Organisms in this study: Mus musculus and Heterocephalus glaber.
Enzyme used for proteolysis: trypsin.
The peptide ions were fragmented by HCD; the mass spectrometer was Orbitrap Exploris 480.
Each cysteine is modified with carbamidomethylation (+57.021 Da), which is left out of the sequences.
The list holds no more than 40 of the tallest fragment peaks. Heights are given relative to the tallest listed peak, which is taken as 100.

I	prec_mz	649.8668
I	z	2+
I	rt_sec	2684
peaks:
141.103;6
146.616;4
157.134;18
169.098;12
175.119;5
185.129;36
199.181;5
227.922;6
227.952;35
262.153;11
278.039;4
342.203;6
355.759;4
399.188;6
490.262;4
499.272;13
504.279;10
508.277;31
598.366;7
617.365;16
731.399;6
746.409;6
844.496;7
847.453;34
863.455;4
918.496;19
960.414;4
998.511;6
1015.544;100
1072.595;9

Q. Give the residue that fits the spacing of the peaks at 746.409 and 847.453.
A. Here the gap is 101.044, a match for threonine (T) with its residue mass of 101.048.

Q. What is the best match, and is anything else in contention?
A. ALVPATELLESR - fairly high, 90%

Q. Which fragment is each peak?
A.
1015.544: y9
185.129: b2
847.453: y7
508.277: y9++
918.496: y8
157.134: a2
617.365: y5
499.272: y9-H2O++
169.098: internal PA
262.153: y2
504.279: y4
746.409: y6
141.103: internal PA-CO
399.188: internal PATE
998.511: y9-NH3
175.119: y1

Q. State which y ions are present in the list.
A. y1, y2, y4, y5, y6, y7, y8 and y9.